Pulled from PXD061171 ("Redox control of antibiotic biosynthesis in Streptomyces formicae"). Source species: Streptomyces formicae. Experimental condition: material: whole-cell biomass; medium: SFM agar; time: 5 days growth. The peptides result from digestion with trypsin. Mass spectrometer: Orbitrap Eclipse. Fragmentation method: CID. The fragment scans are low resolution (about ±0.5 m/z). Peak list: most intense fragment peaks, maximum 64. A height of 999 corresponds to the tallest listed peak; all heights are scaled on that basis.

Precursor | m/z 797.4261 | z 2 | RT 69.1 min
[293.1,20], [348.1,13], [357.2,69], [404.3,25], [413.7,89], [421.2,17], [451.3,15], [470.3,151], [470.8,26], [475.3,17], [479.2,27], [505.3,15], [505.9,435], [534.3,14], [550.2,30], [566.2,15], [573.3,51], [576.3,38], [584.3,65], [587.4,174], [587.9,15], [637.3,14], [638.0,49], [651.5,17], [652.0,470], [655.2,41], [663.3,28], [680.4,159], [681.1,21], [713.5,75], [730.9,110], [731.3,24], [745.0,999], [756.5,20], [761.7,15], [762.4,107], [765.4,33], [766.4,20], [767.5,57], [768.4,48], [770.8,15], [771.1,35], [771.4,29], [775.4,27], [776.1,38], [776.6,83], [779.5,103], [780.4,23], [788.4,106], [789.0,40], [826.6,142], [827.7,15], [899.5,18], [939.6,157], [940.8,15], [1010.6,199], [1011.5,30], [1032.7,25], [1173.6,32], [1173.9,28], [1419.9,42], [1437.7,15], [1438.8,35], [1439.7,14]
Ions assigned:
* 421.2 = y4
* 584.3 = y5 +Y
* 655.2 = y6 +A
* 404.3 = b1 +(tmtpro)-V
* 576.3 = b3 +AT
* 713.5 = b4 +H
* 826.6 = b5 +I
* 939.6 = b6 +L
* 470.3 = b6++
* 1010.6 = b7 +A
* 505.9 = b7++
* 652.0 = b9++ +YE
* 680.4 = b10++ +G
* 745.0 = b11++ +E
* 637.3 = y6-H2O
* 788.4 = parent-H2O++
* 827.7 = b5 isotope
* 940.8 = b6 isotope
* 1011.5 = b7 isotope
What it could be:
1. (tmtpro)-VATHILAYEGES [0.99]
Monoisotopic mass: 1592.8371 Da
Precursor error: +0.4 ppm
Share of listed intensity explained: 64%
Backbone bonds with an ion: 10 of 11
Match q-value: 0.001
From protein: Energy-dependent translational throttle protein EttA (ettA, A0A291Q8M3)
Residues: 505-516
Order taken from the database: A2-T3